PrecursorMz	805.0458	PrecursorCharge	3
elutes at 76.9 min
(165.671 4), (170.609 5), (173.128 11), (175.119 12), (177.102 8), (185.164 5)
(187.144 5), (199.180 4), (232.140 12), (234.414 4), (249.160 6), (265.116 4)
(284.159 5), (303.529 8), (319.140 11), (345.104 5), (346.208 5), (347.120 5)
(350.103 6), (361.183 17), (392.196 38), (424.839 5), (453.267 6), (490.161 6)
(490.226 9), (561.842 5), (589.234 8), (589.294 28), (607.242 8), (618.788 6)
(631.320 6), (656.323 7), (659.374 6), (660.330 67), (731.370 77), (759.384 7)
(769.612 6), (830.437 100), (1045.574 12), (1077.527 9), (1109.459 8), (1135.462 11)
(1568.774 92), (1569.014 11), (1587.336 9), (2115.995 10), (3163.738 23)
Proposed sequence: SASDM[+15.9949]VLADDNFSTIVAAVEEGR - 0.90
Modified residues: oxidation on M5 | Elemental formula: C100H161N27O40S | Theoretical neutral mass: 2412.1115 Da | Error: +1.7 ppm | Backbone bonds with an ion: 10 of 22 | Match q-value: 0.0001 | Protein: Calcium-transporting ATPase (SMA1, Q27779) | Organism: Schistosoma mansoni
Fragment ions: 175.119 y1, 232.140 y2, 361.183 y3, 490.226 y4, 589.294 y5, 660.330 y6, 731.370 y7, 830.437 y8, 607.242 b6, 1135.462 b11, 631.320 y12-NH3^2, 490.161 b5-H2O, 589.234 b6-H2O, 656.323 b7-CH4SO, 345.104 internal DDN, 350.103 internal SDM[+15.9949]

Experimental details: Source species: Schistosoma mansoni. Conditions of this sample: material: esophageal fragment; time: adult, 45 days after mouse infection. Proteins were digested with trypsin.